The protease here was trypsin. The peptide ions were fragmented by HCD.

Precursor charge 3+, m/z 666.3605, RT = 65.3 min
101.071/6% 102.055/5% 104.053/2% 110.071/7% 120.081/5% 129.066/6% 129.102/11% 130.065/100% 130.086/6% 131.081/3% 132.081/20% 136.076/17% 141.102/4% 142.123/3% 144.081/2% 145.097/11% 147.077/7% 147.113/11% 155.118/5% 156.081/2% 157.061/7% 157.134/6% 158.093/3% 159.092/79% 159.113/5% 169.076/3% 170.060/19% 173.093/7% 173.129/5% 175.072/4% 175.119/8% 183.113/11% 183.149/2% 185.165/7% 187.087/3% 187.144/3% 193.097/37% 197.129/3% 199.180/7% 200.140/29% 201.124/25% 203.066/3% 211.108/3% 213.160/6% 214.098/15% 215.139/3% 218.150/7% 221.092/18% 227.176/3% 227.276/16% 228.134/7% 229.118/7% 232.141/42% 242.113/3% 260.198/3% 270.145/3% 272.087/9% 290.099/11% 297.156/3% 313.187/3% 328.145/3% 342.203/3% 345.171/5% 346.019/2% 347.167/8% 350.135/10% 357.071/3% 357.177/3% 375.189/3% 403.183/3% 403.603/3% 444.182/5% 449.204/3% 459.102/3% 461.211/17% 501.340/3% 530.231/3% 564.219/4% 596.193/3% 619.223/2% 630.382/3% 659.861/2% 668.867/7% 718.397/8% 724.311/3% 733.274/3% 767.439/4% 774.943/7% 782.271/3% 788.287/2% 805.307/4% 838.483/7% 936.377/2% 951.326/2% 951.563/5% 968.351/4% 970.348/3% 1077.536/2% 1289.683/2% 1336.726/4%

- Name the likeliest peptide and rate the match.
  GYEVIVEQQIAHELQLK
Certainty: 0.99
Alternative assignments: nothing close

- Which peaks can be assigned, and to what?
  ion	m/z
y1	147.113
y2	260.198
y4	501.340
y5	630.382
y6	767.439
y7	838.483
y8	951.563
y11	1336.726
y11²⁺	668.867
y12²⁺	718.397
y13²⁺	774.943
b2	221.092
b3	350.135
b4	449.204
y1-H2O	129.102
y1-NH3	130.086
y11-H2O²⁺	659.861
a2	193.097
Q immonium	101.071
E immonium	102.055
H immonium	110.071
Y immonium	136.076

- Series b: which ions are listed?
  b2, b3 and b4.

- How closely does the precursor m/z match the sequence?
  Calculated m/z 666.3616 implies an error of -1.6 ppm.

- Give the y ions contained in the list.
  y1, y2, y4, y5, y6, y7, y8, y11, y12 and y13.